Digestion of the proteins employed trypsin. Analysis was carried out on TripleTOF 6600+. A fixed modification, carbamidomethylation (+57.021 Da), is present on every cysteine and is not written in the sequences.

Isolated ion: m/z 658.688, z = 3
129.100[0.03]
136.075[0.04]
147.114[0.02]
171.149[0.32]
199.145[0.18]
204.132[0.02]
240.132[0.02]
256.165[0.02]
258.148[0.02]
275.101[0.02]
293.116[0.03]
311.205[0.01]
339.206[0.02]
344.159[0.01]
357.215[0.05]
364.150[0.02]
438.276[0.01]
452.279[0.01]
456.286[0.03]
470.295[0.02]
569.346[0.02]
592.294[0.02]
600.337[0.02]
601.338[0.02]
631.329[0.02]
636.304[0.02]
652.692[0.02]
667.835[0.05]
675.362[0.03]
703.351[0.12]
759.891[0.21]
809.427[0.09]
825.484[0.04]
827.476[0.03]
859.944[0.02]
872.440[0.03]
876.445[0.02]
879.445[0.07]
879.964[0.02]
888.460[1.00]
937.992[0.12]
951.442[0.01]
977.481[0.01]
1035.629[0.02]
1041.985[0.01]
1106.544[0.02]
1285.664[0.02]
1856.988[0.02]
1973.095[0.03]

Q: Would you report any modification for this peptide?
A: Negative.

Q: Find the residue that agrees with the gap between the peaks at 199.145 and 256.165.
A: The step is 57.020; glycine (G) has residue mass 57.021 and matches it.

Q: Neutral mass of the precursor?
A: Result 1973.042 Da; calc: (m/z − 1.00728) × 3.

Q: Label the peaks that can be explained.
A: 147.114 y1 +K, 204.132 y2 +G, 592.294 y6, 1106.544 y10, 667.835 y12^2+ +LD, 703.351 y13^2+ +A, 759.891 y14^2+ +I, 809.427 y15^2+ +V, 859.944 y16^2+ +T, 888.460 y17^2+ +G, 937.992 y18^2+ +V, 199.145 b2 +VV, 256.165 b3 +G, 357.215 b4 +T, 456.286 b5 +V, 879.445 y17-18^2+, 1856.988 y18-18, 339.206 b4-18, 438.276 b5-18, 171.149 a2, 652.692 prec-18^3+

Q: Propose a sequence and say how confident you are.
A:
1. VVGTVIALDRQETTGTEGK - very strong

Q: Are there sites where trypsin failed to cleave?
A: n = 1; after R10.

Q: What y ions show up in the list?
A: y1, y2, y6, y10, y12, y13, y14, y15, y16, y17 and y18.